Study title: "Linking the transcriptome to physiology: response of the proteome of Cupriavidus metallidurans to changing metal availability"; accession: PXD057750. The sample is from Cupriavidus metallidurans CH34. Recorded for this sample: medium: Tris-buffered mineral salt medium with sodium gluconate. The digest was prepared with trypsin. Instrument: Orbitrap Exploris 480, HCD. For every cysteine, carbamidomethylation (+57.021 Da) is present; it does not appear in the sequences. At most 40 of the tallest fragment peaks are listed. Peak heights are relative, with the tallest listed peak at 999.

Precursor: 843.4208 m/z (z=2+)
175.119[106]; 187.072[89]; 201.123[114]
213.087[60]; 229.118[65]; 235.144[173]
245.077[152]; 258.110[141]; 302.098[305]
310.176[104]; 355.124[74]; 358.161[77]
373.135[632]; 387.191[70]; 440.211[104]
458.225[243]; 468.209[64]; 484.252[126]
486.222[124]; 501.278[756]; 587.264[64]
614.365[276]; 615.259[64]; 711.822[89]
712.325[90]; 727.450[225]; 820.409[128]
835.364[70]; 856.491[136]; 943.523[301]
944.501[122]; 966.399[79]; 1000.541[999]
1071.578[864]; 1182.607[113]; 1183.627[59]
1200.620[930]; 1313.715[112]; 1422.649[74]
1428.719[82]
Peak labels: 175.12 y1; 501.28 y5; 614.37 y6; 727.45 y7; 856.49 y8; 943.52 y9; 1000.54 y10; 1071.58 y11; 1200.62 y12; 1313.72 y13; 1428.72 y14; 258.11 b3; 373.14 b4; 486.22 b5; 615.26 b6; 387.19 y4-NH3; 484.25 y5-NH3; 1182.61 y12-H2O; 355.12 b4-H2O; 468.21 b5-H2O; 458.23 a5; 587.26 a6; 187.07 internal GE; 201.12 internal DI-CO; 229.12 internal DI; 245.08 internal ED; 302.10 internal GED; 358.16 internal EDI
Putative IDs: {"AGEDIEAGSEILPAGTR": "firm"}
Modifications: none
Elemental formula: C70H116N20O28
Mass error: +0.2 ppm
Cleavages seen: 11 of 16
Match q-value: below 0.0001
Source protein: Molybdopterin molybdenumtransferase (moeA, Q1LLY3)
Location: 142-158
Organism: Cupriavidus metallidurans
Residues the ladder does not order: A1-E3, P13-T16